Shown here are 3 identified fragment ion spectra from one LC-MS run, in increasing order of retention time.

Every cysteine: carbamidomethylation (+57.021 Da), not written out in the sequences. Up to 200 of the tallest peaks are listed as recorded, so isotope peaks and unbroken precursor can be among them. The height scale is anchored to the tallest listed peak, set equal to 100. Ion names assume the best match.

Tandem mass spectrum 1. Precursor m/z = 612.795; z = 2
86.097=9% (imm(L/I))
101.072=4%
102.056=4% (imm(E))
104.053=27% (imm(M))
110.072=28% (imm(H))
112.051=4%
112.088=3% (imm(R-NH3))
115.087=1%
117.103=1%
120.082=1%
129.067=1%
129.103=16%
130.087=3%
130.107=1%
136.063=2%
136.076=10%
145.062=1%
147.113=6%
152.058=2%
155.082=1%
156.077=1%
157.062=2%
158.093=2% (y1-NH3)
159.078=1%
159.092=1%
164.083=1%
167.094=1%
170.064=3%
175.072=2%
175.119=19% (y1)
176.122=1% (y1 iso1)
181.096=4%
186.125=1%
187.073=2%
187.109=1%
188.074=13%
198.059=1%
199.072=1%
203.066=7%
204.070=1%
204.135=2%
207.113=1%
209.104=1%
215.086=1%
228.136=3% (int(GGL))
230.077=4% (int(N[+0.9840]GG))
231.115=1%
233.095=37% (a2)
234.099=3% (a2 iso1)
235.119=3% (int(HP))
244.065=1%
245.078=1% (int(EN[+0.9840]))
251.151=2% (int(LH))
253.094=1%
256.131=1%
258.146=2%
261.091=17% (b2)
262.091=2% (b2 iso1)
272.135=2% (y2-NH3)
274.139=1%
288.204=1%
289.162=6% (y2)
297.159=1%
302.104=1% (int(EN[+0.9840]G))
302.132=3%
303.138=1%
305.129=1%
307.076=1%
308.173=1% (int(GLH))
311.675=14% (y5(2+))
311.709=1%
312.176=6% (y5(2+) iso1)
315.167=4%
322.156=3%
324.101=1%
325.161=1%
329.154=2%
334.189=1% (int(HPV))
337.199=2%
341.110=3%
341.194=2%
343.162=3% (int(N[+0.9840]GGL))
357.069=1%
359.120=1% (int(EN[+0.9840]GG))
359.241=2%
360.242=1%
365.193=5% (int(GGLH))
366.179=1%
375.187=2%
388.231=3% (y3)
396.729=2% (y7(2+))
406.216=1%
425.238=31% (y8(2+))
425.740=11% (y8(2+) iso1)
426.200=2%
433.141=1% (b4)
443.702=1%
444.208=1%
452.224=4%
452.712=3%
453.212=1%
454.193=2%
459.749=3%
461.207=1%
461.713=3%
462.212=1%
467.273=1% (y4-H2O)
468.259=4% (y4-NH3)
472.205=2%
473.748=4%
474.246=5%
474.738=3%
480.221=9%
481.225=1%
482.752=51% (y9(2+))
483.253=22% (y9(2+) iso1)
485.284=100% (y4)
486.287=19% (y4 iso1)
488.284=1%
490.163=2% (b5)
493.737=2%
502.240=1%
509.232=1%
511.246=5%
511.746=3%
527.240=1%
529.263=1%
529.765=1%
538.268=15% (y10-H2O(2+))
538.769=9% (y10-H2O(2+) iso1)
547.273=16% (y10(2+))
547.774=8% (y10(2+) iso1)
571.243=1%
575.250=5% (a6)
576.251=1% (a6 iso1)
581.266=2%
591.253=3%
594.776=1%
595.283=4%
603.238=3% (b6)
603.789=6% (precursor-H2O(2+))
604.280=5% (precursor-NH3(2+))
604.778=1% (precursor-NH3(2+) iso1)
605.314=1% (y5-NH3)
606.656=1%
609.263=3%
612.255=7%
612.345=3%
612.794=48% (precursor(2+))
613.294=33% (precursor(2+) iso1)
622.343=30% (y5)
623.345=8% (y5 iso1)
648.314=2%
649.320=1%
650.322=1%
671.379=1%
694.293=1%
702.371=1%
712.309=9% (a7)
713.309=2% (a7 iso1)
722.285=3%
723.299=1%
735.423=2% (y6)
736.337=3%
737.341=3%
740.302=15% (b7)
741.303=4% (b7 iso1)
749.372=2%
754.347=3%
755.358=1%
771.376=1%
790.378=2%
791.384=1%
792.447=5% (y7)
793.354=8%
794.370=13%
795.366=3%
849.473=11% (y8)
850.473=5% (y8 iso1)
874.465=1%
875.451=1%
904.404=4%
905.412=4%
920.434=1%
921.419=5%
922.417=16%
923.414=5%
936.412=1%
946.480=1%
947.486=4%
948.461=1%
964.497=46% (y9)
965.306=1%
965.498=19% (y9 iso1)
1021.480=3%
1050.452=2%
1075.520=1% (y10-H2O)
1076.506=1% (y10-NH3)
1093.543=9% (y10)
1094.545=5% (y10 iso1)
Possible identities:
1. MEN[+0.9840]GGLHPVNR (99%)
Bond coverage: 10 of 10
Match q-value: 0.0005

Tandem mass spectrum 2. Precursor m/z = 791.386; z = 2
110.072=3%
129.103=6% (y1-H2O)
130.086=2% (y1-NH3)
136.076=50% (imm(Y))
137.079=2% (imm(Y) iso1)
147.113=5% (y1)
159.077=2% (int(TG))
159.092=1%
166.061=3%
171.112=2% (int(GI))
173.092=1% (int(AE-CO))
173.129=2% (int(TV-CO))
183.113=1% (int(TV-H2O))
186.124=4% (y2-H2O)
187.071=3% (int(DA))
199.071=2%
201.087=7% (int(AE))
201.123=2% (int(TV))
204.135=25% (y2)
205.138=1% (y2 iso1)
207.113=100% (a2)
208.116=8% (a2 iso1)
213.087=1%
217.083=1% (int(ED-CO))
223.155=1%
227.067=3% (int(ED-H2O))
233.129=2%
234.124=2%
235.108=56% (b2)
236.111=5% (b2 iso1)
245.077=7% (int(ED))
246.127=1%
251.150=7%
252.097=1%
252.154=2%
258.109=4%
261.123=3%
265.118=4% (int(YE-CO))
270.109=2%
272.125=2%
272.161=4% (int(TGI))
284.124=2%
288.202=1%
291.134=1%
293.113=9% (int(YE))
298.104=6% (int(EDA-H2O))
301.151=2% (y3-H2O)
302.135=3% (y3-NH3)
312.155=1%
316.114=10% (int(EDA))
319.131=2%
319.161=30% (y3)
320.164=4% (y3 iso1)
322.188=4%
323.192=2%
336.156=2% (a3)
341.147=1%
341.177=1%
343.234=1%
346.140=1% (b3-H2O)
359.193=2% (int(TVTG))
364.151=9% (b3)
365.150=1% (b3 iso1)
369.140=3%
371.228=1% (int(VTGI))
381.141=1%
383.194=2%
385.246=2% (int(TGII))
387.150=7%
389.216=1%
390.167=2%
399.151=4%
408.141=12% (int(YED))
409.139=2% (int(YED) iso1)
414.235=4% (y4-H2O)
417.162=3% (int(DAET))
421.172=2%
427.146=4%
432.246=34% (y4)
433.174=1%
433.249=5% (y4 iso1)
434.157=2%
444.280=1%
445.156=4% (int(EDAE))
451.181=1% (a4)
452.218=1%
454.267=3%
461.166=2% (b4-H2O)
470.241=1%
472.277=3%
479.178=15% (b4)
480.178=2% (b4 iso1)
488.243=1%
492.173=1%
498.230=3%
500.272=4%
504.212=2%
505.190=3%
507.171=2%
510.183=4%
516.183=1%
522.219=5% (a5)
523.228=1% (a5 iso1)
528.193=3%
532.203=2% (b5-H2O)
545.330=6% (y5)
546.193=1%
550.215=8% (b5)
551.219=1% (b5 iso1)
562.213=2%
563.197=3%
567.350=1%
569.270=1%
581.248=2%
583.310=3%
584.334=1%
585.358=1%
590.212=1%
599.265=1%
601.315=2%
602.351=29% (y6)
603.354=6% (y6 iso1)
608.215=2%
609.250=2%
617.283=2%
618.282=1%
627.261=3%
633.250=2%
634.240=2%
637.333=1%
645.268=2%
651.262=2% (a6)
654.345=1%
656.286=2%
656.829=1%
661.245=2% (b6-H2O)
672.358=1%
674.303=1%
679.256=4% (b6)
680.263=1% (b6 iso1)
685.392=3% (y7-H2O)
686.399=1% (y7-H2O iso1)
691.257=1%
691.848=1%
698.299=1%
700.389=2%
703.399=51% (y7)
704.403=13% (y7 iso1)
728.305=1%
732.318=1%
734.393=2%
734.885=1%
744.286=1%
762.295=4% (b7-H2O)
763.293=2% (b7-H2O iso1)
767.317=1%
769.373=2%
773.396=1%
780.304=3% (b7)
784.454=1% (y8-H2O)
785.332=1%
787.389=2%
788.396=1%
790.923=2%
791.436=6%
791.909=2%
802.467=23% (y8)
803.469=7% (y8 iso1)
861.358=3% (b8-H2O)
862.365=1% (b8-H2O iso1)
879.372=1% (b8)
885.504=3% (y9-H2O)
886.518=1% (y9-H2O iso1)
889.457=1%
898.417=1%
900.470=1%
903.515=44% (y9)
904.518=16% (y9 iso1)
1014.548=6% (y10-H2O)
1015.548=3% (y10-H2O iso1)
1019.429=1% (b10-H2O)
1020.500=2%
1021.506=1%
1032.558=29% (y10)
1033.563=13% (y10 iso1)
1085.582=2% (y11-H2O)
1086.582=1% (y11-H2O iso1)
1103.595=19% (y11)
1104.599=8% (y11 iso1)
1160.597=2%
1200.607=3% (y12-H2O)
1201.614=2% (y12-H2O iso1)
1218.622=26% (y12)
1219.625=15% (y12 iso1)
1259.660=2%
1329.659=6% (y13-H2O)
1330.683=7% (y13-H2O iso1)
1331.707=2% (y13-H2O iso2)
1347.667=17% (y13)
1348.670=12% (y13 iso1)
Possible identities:
1. AYEDAETVTGIIN[+0.9840]GK (99%)
Bond coverage: 13 of 14
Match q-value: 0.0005

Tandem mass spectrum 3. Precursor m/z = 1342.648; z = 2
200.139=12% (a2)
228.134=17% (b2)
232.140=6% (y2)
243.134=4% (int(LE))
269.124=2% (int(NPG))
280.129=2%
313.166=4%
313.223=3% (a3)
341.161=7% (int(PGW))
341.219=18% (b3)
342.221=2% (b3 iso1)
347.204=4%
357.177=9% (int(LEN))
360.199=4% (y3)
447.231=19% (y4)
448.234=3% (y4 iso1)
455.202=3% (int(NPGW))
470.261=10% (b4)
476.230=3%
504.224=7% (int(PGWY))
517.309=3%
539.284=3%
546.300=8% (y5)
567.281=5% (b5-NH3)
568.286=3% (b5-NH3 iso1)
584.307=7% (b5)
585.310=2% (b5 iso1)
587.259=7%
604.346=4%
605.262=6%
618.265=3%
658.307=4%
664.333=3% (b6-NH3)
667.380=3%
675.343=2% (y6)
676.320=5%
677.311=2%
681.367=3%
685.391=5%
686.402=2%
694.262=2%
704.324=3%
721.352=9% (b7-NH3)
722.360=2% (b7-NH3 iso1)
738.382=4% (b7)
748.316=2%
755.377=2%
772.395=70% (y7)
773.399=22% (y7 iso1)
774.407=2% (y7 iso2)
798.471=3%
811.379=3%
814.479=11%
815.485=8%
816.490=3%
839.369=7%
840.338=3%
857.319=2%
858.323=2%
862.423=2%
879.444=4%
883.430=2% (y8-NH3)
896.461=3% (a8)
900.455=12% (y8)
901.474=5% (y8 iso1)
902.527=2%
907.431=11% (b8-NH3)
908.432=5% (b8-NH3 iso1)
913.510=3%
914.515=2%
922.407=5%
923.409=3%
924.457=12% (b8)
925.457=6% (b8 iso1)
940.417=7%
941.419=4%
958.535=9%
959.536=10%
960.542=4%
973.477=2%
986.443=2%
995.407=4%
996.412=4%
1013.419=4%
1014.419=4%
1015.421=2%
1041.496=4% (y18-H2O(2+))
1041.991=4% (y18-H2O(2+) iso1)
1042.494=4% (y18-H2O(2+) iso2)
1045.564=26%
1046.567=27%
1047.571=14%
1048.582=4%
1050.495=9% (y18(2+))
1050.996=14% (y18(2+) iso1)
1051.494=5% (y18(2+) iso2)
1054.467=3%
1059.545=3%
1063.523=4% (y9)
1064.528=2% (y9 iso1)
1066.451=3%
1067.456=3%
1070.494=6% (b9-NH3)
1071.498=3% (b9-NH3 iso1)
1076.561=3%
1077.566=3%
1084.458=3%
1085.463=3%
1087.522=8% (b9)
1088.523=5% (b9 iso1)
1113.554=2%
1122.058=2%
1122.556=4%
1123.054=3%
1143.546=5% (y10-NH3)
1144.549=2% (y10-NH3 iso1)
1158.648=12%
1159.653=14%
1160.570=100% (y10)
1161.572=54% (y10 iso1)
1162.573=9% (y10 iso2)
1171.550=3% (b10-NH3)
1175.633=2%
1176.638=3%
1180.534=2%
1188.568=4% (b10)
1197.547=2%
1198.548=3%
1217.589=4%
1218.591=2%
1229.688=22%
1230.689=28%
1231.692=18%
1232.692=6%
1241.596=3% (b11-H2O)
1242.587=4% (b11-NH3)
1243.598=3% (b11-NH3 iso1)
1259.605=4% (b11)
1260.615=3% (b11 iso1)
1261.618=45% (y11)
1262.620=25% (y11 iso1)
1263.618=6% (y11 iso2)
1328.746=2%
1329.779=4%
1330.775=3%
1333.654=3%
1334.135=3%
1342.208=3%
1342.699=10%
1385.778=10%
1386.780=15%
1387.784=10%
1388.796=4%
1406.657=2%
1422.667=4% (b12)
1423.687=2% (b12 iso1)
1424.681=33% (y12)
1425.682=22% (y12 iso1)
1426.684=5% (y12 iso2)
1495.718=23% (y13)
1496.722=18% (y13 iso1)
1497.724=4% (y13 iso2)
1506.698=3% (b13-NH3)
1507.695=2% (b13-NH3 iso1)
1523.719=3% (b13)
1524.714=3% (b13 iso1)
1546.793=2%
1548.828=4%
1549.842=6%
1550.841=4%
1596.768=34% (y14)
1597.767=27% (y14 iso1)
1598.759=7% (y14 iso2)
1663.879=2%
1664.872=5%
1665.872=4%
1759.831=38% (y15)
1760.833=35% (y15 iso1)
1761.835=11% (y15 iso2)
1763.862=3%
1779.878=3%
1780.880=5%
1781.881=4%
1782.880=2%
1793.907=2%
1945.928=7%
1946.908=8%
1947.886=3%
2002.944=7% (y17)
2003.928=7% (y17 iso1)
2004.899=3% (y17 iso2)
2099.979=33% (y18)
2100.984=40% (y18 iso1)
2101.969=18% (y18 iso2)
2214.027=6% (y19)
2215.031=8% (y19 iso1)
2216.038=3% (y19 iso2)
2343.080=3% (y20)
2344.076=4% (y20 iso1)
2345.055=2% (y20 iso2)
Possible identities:
1. NLLENPGWYTAYTPYQPEVSQGR via the M+1 peak (99%)
Bond coverage: 20 of 22
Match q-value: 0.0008

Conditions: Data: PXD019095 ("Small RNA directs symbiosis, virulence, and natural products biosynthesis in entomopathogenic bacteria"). Biological source: Photorhabdus laumondii. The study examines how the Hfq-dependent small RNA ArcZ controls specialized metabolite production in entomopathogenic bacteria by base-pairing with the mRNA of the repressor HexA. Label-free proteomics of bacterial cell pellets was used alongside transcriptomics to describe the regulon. Digested with trypsin. The spectra were recorded on Q Exactive.